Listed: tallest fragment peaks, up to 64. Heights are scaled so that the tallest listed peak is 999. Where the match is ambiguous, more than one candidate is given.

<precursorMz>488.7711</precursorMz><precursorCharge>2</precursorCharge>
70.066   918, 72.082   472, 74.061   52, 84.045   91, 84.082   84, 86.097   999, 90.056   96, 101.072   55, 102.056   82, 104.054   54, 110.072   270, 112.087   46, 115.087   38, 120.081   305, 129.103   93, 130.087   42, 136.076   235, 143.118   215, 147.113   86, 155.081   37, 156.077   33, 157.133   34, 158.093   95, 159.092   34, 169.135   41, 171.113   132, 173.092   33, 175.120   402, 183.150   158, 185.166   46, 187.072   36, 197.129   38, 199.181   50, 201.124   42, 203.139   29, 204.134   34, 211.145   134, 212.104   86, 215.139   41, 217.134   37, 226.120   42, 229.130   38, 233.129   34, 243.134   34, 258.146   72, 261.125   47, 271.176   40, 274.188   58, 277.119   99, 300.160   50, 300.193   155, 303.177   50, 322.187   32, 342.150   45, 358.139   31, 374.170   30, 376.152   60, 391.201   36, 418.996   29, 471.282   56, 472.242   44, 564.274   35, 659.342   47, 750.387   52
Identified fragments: [(70.066, "imm. P"), (72.082, "imm. V"), (74.061, "imm. T"), (84.045, "imm. E-H2O"), (86.097, "imm. L/I"), (90.056, "y1"), (102.056, "imm. E"), (136.076, "imm. Y"), (143.118, "a2"), (171.113, "b2"), (183.150, "int. LP-CO"), (197.129, "int. TL-H2O"), (203.139, "y2"), (211.145, "int. LP"), (215.139, "int. TL"), (300.160, "b3"), (300.193, "y3"), (564.274, "b5"), (659.342, "b6-H2O")]
Peptide call: AVEYTLPLA, high, 98%
PTMs: none
Chemical formula: C46H73N9O14
Bond coverage: 6 of 8
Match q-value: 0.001
Protein match: GNAT family N-acetyltransferase (SRIMR7_22865, A0ABY3Z4W9)
Residues: 223-231
Order taken from the database: A1-V2, Y4-T5

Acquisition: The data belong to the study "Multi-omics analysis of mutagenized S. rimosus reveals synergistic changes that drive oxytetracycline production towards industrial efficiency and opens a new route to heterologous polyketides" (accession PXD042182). Material from Streptomyces rimosus subsp. rimosus was analysed. Sample details: material: cells. Digested with trypsin. Analysis was carried out on Q Exactive HF. Fragment peaks have been charge-reduced to 1+ wherever their charge could be determined.